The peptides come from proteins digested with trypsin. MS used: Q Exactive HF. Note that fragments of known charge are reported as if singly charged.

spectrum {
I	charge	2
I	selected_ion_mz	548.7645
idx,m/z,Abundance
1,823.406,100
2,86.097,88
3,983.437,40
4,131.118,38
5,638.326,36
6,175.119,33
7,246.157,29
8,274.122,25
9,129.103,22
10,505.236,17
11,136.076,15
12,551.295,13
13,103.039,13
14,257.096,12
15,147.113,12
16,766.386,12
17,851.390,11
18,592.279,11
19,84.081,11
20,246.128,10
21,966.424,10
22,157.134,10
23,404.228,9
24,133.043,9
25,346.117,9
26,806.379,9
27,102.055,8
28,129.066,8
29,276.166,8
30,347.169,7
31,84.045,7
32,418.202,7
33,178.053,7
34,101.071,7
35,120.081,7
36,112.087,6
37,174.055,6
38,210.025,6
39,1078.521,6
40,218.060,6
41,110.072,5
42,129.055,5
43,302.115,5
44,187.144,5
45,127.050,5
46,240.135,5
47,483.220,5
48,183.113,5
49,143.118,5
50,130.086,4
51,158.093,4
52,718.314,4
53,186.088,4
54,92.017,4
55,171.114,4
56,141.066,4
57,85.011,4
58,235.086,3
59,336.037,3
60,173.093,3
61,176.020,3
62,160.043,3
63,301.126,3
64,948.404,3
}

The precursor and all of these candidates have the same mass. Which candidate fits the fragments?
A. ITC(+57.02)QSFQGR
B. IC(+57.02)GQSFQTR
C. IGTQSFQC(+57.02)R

B, IC(+57.02)GQSFQTR. Matched b and y ion counts: 2 for A, 9 for B and 3 for C.

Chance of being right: 0.99
Fragment assignments: 84.05 = imm Q-NH3, 86.10 = imm L/I, 101.07 = imm Q, 112.09 = imm R-NH3, 120.08 = imm F, 133.04 = imm C(cam), 158.09 = y1-NH3, 175.12 = y1, 186.09 = int. GQ, 218.06 = int. C(+57.02)G, 246.13 = a2, 274.12 = b2, 276.17 = y2, 346.12 = int. C(+57.02)GQ, 404.23 = y3, 483.22 = y8-H2O^2+, 551.30 = y4, 638.33 = y5, 766.39 = y6, 806.38 = y7-NH3, 823.41 = y7, 983.44 = y8